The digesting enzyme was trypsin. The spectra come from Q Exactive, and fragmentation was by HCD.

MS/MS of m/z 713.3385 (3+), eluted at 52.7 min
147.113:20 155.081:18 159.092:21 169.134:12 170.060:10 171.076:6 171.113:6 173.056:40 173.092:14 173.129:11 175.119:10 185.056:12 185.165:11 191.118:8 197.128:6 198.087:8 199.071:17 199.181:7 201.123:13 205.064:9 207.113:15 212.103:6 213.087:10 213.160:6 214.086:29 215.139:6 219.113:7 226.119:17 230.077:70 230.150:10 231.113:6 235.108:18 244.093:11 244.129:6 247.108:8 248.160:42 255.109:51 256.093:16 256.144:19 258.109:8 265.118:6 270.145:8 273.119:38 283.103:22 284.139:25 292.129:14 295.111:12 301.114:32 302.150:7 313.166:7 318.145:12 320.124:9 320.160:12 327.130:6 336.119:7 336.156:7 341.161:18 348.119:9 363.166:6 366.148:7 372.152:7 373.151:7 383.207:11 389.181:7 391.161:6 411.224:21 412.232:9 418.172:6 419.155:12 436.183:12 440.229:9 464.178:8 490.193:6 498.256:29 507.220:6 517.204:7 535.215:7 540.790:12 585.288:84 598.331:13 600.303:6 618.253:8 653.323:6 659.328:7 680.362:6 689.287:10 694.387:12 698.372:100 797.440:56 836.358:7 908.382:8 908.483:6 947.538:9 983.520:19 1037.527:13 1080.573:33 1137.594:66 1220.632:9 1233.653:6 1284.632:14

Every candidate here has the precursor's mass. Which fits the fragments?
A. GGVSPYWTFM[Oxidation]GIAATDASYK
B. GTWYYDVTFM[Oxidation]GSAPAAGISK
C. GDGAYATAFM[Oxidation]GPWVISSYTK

Option C. Matched ions (b and y): 1 for A, 1 for B and 17 for C.

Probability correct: 99%
Assignments:
147.11 y1
155.08 int GP
159.09 imm. W
173.06 b2
173.09 int AT
173.13 int IS-CO
185.17 int VI-CO
191.12 int AF-CO
201.12 int IS
205.06 int M[Oxidation]G
207.11 int AY-CO
213.16 int VI
219.11 int AF
226.12 int ATA-H2O
230.08 b3
230.15 y2-H2O
235.11 int AY
244.09 int DGA
244.13 int ATA
247.11 int YT-H2O
248.16 y2
265.12 int YT
273.12 a4
283.10 b4-H2O
284.14 y5-H2O(2+)
292.13 int GAY
295.11 int FM[Oxidation]
301.11 b4
302.15 int TAF-H2O
318.15 int YAT-H2O
320.16 int TAF
336.16 int YAT
341.16 int GPW
363.17 int GAYA
366.15 int AFM[Oxidation]
383.21 int PWV
411.22 y3
436.18 a5
440.23 int GPWV
464.18 b5
498.26 y4
507.22 a6
517.20 b6-H2O
535.22 b6
540.79 y9(2+)
585.29 y5
618.25 b7-H2O
680.36 y6-H2O
689.29 b8-H2O
698.37 y6
797.44 y7
836.36 b9-H2O
983.52 y8
1080.57 y9
1137.59 y10
1220.63 y11-CH4SO
1284.63 y11